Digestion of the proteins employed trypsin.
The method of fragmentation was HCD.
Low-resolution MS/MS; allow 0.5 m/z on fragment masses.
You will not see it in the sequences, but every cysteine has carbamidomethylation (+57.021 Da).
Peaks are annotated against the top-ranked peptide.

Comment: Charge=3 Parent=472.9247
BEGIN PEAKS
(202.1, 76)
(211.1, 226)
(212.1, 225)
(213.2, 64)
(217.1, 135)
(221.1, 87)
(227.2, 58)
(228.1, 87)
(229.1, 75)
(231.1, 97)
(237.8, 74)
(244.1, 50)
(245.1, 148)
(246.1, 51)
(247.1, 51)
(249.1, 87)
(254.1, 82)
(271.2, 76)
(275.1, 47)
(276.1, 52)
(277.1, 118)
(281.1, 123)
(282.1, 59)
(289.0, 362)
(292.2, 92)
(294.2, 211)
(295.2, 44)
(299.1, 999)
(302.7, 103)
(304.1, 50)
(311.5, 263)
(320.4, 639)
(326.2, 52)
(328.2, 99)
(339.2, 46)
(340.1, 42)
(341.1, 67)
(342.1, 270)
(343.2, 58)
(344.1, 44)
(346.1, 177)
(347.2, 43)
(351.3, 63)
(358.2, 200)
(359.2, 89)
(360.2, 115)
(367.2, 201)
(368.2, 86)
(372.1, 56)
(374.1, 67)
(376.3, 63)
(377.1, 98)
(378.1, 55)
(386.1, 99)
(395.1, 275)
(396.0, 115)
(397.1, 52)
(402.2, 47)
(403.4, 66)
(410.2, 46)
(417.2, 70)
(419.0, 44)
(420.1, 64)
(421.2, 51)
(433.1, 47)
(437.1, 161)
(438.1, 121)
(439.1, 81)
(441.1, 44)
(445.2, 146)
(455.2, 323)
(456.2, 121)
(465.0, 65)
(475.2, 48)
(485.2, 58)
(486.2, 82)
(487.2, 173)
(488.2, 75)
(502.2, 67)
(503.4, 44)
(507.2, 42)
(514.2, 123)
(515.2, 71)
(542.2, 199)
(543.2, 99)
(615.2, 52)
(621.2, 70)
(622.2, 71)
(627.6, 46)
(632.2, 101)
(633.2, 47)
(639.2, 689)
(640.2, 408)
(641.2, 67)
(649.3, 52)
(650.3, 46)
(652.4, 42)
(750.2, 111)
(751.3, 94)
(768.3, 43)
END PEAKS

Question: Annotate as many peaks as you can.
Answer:
639.2 → y5
320.4 → y5^2+
395.1 → y3
294.2 → y2
542.2 → y4
277.1 → y2-NH3
377.1 → y3-H2O
292.2 → b2
502.2 → b4
649.3 → b5
768.3 → y6

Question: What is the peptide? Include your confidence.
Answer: YKPLFEPFTFK
P(correct): 99%

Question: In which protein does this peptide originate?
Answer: Probable NADH-dependent flavin oxidoreductase YqiG (yqiG, P54524), residues 5 to 15.

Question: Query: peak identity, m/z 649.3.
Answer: The annotation at m/z 649.3 is b5, which stands for the first 5 residues (YKPLF), charge 1+.

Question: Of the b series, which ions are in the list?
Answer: b2, b4 and b5.